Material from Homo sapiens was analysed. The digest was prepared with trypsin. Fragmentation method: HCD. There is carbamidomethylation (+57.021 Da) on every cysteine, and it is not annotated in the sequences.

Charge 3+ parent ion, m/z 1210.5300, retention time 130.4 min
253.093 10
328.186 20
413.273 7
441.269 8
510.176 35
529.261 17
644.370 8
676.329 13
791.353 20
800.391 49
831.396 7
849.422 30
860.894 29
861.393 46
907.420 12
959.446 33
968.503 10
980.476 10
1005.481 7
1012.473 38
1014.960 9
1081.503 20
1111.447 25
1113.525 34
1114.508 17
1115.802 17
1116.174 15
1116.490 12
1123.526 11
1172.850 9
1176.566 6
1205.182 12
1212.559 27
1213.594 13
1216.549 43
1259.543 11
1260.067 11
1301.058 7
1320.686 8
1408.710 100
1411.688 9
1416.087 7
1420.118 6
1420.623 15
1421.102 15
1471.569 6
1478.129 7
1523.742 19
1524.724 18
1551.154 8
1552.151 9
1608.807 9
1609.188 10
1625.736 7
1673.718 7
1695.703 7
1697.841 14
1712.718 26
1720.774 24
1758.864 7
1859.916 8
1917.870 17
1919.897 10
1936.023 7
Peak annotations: 253.093 [int(HD)], 510.176 [int(PCHD)], 529.261 [b5], 676.329 [b6], 791.353 [b7], 800.391 [y6], 959.446 [y16^2], 1012.473 [y8], 1014.960 [y17-NH3^2], 1111.447 [b18^2], 1113.525 [y9], 1114.508 [y19-H2O^2], 1123.526 [y19^2], 1260.067 [y21^2], 1301.058 [b22-NH3^2], 1408.710 [y12], 1420.118 [y23^2], 1420.623 [y23^2 13C], 1471.569 [b12], 1523.742 [y13], 1551.154 [y25^2], 1695.703 [b14-NH3], 1712.718 [b14], 1917.870 [y16]
Candidates: {"DAVKDFDCCCLSLQPCHDPVVTPDGYLYER": "probable"}
Molecular formula: C155H233N41O52S4
Calculated mass: 3628.5731 Da
Precursor error: -1.4 ppm